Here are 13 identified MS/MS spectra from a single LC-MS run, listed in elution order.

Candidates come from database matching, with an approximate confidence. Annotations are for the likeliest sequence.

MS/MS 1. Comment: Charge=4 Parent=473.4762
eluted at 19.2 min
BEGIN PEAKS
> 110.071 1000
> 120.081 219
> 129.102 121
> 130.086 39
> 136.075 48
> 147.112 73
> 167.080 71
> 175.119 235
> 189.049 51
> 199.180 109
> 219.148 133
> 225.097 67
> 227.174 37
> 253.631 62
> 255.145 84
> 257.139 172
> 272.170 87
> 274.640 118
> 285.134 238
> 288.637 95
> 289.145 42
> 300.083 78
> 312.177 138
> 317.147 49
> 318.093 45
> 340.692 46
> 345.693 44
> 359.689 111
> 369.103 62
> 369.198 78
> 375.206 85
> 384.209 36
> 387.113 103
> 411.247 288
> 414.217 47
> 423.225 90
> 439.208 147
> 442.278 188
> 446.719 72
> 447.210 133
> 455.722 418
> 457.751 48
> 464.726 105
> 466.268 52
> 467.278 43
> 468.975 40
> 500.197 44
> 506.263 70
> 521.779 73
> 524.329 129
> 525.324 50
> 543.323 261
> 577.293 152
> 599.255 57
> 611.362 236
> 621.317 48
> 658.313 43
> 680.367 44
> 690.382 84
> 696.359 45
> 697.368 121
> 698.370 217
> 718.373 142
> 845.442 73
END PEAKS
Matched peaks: 175.119 (y1 +R), 272.170 (y2 +P), 442.278 (y4 +GL), 543.323 (y5 +T), 340.692 (y6^2 +H), 384.209 (y7^2 +S), 658.313 (y13^2), 285.134 (b2 +HF), 439.208 (b4 +PG), 288.637 (b5^2 +H), 317.147 (b6^2 +G), 255.145 (y2-17), 375.206 (y7-18^2), 257.139 (a2), 468.975 (parent-18^4), 225.097 (internal SH), 110.071 (Imm-H), 120.081 (Imm-F)
Shortlist: {"HFPGHGSTSTDSHTGLPR": "99%"}

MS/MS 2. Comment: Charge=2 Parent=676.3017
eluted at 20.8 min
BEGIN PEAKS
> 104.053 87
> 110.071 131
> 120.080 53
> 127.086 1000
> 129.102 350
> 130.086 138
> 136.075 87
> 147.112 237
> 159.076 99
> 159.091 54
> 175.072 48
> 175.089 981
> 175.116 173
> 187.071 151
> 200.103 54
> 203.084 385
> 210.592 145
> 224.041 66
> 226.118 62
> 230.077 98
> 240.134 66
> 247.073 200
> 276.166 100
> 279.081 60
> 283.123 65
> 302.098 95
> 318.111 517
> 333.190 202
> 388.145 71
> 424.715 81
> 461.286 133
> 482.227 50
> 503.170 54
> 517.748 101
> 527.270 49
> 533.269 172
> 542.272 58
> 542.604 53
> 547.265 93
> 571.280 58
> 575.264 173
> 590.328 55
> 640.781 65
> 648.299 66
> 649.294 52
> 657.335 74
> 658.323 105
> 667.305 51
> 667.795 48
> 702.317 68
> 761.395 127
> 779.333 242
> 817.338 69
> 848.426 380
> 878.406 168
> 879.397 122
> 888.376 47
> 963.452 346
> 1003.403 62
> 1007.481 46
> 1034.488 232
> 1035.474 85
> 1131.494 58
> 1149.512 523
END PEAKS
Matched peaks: 147.112 (y1 +K), 333.190 (y2 +W), 461.286 (y3 +K), 590.328 (y4 +E), 761.395 (y6 +GN), 848.426 (y7 +S), 424.715 (y7^2), 963.452 (y8 +D), 482.227 (y8^2), 1034.488 (y9 +A), 517.748 (y9^2), 1149.512 (y10 +D), 575.264 (y10^2), 640.781 (y11^2 +M), 203.084 (b2 +AM), 318.111 (b3 +D), 129.102 (y1-18), 130.086 (y1-17), 1131.494 (y10-18), 175.089 (a2), 667.795 (parent-17^2), 159.076 (internal DA-28), 187.071 (internal DA), 247.073 (internal MD), 302.098 (internal DAD), 388.145 (internal SGNE), 104.053 (Imm-M), 159.091 (Imm-W)
Shortlist: {"AMDADSGNEKWK": "99%"}

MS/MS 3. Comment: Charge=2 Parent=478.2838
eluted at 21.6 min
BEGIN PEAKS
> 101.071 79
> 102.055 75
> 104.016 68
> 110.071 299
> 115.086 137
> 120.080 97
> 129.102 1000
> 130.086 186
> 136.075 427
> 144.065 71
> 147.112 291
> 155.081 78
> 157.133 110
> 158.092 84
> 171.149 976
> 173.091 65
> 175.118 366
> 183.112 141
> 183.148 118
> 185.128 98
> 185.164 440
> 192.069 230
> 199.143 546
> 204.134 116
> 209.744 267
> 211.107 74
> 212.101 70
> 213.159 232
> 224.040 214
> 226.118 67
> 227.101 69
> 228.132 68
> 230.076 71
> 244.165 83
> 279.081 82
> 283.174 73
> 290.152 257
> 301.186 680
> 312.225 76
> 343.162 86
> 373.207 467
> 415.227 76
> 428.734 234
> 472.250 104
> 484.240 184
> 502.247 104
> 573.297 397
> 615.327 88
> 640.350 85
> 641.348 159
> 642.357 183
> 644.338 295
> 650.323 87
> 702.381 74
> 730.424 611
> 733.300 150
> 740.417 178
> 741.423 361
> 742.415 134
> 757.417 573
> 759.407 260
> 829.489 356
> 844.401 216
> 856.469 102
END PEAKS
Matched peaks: 147.112 (y1 +K), 204.134 (y2 +G), 301.186 (y3 +P), 415.227 (y4 +N), 472.250 (y5 +G), 573.297 (y6 +T), 644.338 (y7 +A), 757.417 (y8 +L), 199.143 (b2 +VV), 312.225 (b3 +L), 129.102 (y1-18), 130.086 (y1-17), 283.174 (y3-18), 171.149 (a2)
Shortlist: {"VVLATGNPGK": "99%"}
Probable second peptide in the scan: LNDIEPEK (2+), giving 228.132 (b2), 343.162 (b3), 373.207 (y3), 502.247 (y4), 844.401 (y7)

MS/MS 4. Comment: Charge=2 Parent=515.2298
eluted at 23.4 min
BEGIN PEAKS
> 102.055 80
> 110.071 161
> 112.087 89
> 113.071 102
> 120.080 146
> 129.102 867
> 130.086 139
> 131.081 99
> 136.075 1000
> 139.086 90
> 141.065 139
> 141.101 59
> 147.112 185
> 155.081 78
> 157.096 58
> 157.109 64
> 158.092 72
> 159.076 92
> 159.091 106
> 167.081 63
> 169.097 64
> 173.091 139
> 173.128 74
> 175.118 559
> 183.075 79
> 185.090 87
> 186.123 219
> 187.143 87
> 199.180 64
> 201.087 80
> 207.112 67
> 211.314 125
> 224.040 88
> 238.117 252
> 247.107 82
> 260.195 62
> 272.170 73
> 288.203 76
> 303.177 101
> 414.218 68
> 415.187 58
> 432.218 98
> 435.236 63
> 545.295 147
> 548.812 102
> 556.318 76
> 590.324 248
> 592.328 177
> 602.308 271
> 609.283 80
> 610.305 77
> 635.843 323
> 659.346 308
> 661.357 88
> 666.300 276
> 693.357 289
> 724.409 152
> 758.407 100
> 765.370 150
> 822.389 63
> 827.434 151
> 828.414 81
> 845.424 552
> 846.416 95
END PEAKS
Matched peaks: 175.118 (y1 +R), 288.203 (y2 +L), 435.236 (y3 +M[+15.9949]), 609.283 (y4 +C[+71.0371]), 666.300 (y5 +G), 415.187 (y6^2 +Y), 201.087 (b2 +EA), 157.109 (y1-18), 158.092 (y1-17), 602.308 (y5-64), 765.370 (y6-64), 183.075 (b2-18), 102.055 (a1), 173.091 (a2), 112.087 (Imm-R-17), 136.075 (Imm-Y)
Shortlist: {"EAYGC[+71.0371]M[+15.9949]LR": "90%"}

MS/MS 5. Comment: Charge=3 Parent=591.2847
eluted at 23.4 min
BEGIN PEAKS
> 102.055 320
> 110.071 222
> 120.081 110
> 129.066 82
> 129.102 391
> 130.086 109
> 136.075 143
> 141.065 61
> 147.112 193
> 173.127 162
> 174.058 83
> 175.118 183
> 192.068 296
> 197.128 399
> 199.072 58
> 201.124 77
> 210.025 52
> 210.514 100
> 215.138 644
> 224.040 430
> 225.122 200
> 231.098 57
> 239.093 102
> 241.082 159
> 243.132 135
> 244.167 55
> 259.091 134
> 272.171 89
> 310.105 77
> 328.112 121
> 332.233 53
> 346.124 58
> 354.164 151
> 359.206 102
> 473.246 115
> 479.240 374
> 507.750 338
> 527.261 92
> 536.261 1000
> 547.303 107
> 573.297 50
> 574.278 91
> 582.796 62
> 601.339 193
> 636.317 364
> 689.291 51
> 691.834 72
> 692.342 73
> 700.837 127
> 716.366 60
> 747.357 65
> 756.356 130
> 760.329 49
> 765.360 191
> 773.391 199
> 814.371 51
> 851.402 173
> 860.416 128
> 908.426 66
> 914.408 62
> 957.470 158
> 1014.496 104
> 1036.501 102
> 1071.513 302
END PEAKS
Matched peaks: 175.118 (y1 +R), 272.171 (y2 +P), 359.206 (y3 +S), 473.246 (y4 +N), 601.339 (y5 +K), 716.366 (y6 +D), 773.391 (y7 +G), 860.416 (y8 +S), 957.470 (y9 +P), 479.240 (y9^2), 1014.496 (y10 +G), 507.750 (y10^2), 1071.513 (y11 +G), 536.261 (y11^2), 636.317 (y13^2 +SL), 700.837 (y14^2 +E), 765.360 (y15^2 +E), 243.132 (b2 +EL), 756.356 (y7-17), 527.261 (y11-18^2), 691.834 (y14-18^2), 225.122 (b2-18), 354.164 (b3-18), 102.055 (a1), 215.138 (a2), 173.127 (internal SL-28), 201.124 (internal SL), 231.098 (internal EE-28), 241.082 (internal EE-18), 259.091 (internal EE), 328.112 (internal EES-18), 346.124 (internal EES), 692.342 (y14-18^2 M+1)
Shortlist: {"ELEESLGGPSGDKNSPR": "99%"}

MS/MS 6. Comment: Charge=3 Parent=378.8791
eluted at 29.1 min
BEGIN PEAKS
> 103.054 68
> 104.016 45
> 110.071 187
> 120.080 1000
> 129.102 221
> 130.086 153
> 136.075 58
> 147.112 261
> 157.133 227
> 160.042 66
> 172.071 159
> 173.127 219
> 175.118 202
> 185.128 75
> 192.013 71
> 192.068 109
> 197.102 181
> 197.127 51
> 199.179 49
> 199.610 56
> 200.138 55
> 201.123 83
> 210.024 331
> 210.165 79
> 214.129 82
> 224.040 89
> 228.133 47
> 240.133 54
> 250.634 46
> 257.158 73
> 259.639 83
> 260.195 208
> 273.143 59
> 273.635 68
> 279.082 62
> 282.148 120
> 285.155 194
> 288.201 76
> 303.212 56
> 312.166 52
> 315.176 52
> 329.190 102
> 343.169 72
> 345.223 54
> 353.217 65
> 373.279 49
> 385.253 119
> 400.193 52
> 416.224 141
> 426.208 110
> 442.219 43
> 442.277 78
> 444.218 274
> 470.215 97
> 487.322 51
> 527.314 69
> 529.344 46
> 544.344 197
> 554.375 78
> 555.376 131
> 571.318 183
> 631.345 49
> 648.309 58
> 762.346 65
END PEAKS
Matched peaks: 147.112 (y1 +K), 260.195 (y2 +I), 373.279 (y3 +I), 487.322 (y4 +N), 544.344 (y5 +G), 214.129 (b2 +GR), 343.169 (b3 +E), 444.218 (b4 +T), 648.309 (b6 +FG), 762.346 (b7 +N), 129.102 (y1-18), 130.086 (y1-17), 527.314 (y5-17), 197.102 (b2-17), 426.208 (b4-18), 315.176 (a3), 416.224 (a4), 285.155 (internal GNI), 120.080 (Imm-F)
Shortlist: {"GRETFGNIIK": "99%"}

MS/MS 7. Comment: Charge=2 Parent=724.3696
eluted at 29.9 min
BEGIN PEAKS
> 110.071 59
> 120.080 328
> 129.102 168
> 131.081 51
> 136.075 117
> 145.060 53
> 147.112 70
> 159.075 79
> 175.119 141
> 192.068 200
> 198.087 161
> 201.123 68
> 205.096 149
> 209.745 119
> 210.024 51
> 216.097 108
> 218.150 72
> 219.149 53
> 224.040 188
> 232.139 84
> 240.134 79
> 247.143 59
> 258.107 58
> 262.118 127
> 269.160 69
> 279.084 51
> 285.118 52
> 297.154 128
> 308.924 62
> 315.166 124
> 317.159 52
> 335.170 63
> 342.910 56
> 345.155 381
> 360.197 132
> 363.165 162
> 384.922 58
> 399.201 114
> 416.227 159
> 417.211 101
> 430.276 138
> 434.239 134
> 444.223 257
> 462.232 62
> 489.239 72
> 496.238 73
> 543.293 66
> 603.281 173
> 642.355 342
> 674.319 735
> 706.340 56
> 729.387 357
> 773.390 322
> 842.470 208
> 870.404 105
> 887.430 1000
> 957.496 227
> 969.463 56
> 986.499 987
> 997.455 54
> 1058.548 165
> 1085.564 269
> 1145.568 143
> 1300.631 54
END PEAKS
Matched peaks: 175.119 (y1 +R), 232.139 (y2 +G), 360.197 (y3 +Q), 489.239 (y4 +E), 603.281 (y5 +N), 674.319 (y6 +A), 773.390 (y7 +V), 887.430 (y8 +N), 444.223 (y8^2), 986.499 (y9 +V), 1085.564 (y10 +V), 543.293 (y10^2), 205.096 (b2 +FG), 262.118 (b3 +G), 363.165 (b4 +T), 462.232 (b5 +V), 870.404 (y8-17), 969.463 (y9-17), 345.155 (b4-18), 335.170 (a4), 434.239 (a5), 131.081 (internal GT-28), 159.075 (internal GT), 198.087 (internal GGT-18), 201.123 (internal TV), 216.097 (internal GGT), 258.107 (internal EQ), 315.166 (internal GGTV), 120.080 (Imm-F)
Shortlist: {"FGGTVVNVANEQGR": "99%"}

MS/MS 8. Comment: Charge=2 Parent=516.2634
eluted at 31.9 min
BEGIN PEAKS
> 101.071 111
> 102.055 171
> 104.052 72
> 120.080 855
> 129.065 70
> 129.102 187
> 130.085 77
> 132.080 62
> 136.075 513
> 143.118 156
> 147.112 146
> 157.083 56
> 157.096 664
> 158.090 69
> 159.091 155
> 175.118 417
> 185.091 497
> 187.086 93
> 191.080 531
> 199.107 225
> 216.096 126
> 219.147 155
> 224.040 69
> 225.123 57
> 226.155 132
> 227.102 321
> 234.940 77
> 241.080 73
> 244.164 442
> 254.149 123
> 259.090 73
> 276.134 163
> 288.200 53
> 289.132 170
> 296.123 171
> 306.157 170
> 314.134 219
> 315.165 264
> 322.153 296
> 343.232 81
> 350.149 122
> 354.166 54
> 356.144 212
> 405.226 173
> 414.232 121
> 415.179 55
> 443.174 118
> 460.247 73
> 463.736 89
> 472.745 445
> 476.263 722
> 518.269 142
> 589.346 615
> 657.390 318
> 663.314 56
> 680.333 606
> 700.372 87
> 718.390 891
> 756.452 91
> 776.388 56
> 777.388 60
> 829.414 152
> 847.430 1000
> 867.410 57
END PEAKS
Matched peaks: 175.118 (y1 +R), 306.157 (y2 +M), 405.226 (y3 +V), 476.263 (y4 +A), 589.346 (y5 +L), 718.390 (y6 +E), 847.430 (y7 +E), 472.745 (y8^2 +P), 185.091 (b2 +SP), 314.134 (b3 +E), 443.174 (b4 +E), 158.090 (y1-17), 289.132 (y2-17), 700.372 (y6-18), 829.414 (y7-18), 463.736 (y8-18^2), 296.123 (b3-18), 157.096 (a2), 415.179 (a4), 199.107 (internal PE-28), 227.102 (internal PE), 241.080 (internal EE-18), 259.090 (internal EE), 356.144 (internal PEE), 102.055 (Imm-E), 104.052 (Imm-M)
Shortlist: {"SPEELAVMR": "99%"}

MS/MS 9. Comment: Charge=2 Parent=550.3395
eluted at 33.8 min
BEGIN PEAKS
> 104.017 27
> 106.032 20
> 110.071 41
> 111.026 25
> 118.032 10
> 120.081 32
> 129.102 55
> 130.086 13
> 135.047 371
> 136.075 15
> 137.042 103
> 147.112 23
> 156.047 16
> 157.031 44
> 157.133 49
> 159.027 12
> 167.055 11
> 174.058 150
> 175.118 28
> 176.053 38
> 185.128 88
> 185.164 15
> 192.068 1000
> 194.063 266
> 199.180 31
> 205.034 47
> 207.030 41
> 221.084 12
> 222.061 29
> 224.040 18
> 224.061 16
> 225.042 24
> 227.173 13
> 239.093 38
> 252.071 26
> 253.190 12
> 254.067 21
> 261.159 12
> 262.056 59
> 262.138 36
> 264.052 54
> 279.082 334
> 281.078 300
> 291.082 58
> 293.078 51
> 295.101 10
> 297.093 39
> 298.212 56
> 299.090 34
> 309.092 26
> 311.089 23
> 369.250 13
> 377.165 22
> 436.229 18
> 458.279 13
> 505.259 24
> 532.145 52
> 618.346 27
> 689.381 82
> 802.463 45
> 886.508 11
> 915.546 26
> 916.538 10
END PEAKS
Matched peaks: 147.112 (y1 +K), 262.138 (y2 +D), 377.165 (y3 +D), 505.259 (y4 +K), 618.346 (y5 +L), 689.381 (y6 +A), 802.463 (y7 +I), 915.546 (y8 +L), 458.279 (y8^2), 185.128 (b2 +LA), 298.212 (b3 +L), 129.102 (y1-18), 130.086 (y1-17), 157.133 (a2)
Shortlist: {"LALIALKDDK": "90%"}

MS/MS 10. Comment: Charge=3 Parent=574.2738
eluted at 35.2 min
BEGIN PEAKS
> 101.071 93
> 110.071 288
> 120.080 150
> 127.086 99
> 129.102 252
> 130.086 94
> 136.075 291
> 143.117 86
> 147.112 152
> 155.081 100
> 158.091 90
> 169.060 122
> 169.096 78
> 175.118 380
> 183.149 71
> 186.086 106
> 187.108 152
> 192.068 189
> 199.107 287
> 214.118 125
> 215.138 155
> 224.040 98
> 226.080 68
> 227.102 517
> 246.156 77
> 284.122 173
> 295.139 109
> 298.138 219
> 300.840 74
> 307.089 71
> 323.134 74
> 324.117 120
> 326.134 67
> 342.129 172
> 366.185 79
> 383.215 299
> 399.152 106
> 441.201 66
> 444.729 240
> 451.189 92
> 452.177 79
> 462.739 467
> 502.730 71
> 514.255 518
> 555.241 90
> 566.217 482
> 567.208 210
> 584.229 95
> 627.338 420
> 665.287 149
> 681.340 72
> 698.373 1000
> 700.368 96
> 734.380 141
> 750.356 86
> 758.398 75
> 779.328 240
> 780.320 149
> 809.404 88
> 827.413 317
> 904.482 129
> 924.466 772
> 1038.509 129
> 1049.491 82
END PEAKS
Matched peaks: 175.118 (y1 +R), 246.156 (y2 +A), 383.215 (y3 +H), 514.255 (y4 +M), 627.338 (y5 +I), 698.373 (y6 +A), 827.413 (y7 +E), 924.466 (y8 +P), 462.739 (y8^2), 1038.509 (y9 +N), 186.086 (b2 +QG), 584.229 (b6), 366.185 (y3-17), 681.340 (y6-17), 809.404 (y7-18), 169.060 (b2-17), 226.080 (b3-17), 323.134 (b4-17), 451.189 (b5-18), 452.177 (b5-17), 566.217 (b6-18), 567.208 (b6-17), 665.287 (b7-18), 779.328 (b8-18), 780.320 (b8-17), 101.071 (a1), 158.091 (a2), 127.086 (internal GP-28), 155.081 (internal GP), 199.107 (internal PE-28), 214.118 (internal VN), 227.102 (internal PE), 284.122 (internal GPE), 298.138 (internal PEA), 324.117 (internal PED-18), 342.129 (internal PED), 399.152 (internal GPED), 555.241 (internal PEDVN), 110.071 (Imm-H)
Shortlist: {"QGGPEDVNPEAIMHAR": "99%"}

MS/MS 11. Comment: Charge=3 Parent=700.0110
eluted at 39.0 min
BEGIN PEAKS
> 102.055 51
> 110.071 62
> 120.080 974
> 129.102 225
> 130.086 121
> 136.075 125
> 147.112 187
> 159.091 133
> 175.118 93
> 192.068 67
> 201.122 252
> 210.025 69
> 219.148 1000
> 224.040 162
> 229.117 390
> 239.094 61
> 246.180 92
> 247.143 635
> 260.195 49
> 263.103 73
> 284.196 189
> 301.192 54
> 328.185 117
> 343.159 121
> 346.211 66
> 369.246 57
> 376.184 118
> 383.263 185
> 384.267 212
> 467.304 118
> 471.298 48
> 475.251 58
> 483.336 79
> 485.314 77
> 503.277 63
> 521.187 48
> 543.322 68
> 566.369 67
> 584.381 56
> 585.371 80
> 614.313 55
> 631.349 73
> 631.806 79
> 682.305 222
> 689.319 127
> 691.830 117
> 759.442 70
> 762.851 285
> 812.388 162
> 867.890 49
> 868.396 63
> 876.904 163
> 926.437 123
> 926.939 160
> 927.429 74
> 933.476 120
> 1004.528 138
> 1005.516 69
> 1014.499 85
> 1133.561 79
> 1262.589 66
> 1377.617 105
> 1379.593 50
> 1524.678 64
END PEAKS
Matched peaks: 147.112 (y1 +K), 246.180 (y2 +V), 503.277 (y4 +EQ), 631.349 (y5 +Q), 759.442 (y6 +K), 933.476 (y7 +C[+71.0371]), 1004.528 (y8 +A), 1133.561 (y9 +E), 1262.589 (y10 +E), 631.806 (y10^2), 1377.617 (y11 +D), 689.319 (y11^2), 1524.678 (y12 +F), 762.851 (y12^2), 812.388 (y13^2 +V), 876.904 (y14^2 +E), 926.437 (y15^2 +V), 247.143 (b2 +VF), 346.211 (b3 +V), 475.251 (b4 +E), 926.939 (b15^2), 129.102 (y1-18), 130.086 (y1-17), 614.313 (y5-17), 867.890 (y14-18^2), 868.396 (y14-17^2), 219.148 (a2), 201.122 (internal VE-28), 229.117 (internal VE), 263.103 (internal FD), 328.185 (internal VEV), 376.184 (internal FVE), 521.187 (internal FDEE), 102.055 (Imm-E), 120.080 (Imm-F)
Shortlist: {"VFVEVFDEEAC[+71.0371]KQEQVK": "90%"}

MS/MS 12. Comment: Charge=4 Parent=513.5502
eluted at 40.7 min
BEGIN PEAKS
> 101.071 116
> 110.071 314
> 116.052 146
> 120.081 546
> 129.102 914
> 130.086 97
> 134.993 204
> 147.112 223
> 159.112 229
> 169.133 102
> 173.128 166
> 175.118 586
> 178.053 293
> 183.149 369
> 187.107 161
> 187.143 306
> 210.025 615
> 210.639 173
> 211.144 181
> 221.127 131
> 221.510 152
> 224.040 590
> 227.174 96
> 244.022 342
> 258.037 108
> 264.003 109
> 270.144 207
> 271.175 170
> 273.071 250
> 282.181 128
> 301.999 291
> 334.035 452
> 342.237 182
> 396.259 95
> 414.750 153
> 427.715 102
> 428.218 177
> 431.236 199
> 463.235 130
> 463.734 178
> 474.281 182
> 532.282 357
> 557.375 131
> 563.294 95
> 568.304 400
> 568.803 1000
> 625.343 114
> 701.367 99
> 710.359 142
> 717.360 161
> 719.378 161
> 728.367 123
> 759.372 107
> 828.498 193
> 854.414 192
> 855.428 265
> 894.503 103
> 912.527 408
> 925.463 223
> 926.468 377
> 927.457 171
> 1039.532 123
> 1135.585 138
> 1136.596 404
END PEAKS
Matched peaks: 175.118 (y1 +R), 431.236 (y4 +GQA), 532.282 (y5 +T), 912.527 (y9), 728.367 (b7), 894.503 (y9-18), 563.294 (b6-18), 710.359 (b7-18), 101.071 (Imm-Q), 110.071 (Imm-H), 120.081 (Imm-F)
Shortlist: {"AAHTVTFIGLKPGLLTGQAR": "90%"}

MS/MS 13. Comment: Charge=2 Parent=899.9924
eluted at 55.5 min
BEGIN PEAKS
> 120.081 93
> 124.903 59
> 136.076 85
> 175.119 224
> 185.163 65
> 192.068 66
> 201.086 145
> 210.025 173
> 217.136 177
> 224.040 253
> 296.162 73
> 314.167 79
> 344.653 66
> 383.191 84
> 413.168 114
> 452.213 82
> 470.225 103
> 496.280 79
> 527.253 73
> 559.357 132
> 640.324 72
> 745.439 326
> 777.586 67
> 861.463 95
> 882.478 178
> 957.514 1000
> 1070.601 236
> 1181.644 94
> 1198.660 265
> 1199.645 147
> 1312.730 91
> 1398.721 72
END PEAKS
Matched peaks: 175.119 (y1 +R), 745.439 (y7), 957.514 (y9 +PD), 1070.601 (y10 +L), 1198.660 (y11 +Q), 201.086 (b2 +EA), 314.167 (b3 +L), 296.162 (b3-18), 383.191 (b4-18), 470.225 (b5-18)
Shortlist: {"EALSSLQLPDGMGLIVR": "90%"}

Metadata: Peptides were produced with trypsin as the protease. The measurements were made on Q Exactive HF.